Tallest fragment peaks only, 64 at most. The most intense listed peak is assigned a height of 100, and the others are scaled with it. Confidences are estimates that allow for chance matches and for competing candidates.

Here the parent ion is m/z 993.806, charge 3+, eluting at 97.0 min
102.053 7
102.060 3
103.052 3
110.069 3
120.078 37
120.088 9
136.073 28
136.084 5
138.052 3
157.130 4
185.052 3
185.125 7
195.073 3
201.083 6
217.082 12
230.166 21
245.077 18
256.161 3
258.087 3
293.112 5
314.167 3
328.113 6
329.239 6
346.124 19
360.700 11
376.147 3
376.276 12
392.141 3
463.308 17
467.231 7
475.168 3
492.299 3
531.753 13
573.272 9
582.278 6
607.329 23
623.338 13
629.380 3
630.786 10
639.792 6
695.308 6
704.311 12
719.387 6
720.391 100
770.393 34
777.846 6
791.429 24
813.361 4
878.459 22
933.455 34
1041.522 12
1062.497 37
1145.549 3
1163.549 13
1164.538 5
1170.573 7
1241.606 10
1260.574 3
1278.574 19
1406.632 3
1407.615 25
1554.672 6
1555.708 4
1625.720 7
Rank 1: (+229.16)-VYDYYETDEFAIAEYSAPC(+57.02)SK(+229.16) (99%)
Mods: a TMT 6/10/11-plex tag on the N-terminus, carbamidomethylation on C19 and a TMT 6/10/11-plex tag on K21
Molecular formula: C130[13C]8H197N25[15N]2O44S
Intensity explained: 66%
Cleavages seen: 20 of 20
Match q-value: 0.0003
Observed mass: 2978.396 Da
Order not fixed by the main ion series: none
Matched peaks: 217.082 [internal-TD]; 245.077 [internal-DE]; 293.112 [internal-YE]; 328.113 [internal-ETD-H2O]; 329.239 [b1+]; 346.124 [internal-ETD]; 360.700 [y4++]; 376.276 [y1+]; 463.308 [y2+]; 475.168 [internal-ETDE]; 492.299 [b2+]; 607.329 [b3+]; 623.338 [y3+]; 720.391 [y4+]; 770.393 [b4+]; 791.429 [y5+]; 878.459 [y6+]; 933.455 [b5+]; 1041.522 [y7+]; 1062.497 [b6+]; 1163.549 [b7+]; 1170.573 [y8+]; 1241.606 [y9+]; 1278.574 [b8+]; 1407.615 [b9+]; 1554.672 [b10+]; 1625.720 [b11+]

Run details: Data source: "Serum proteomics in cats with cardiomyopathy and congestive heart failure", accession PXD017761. Organism of origin: Felis catus. Sample details: material: serum. The proteins had been digested by trypsin. Instrument used: Q Exactive.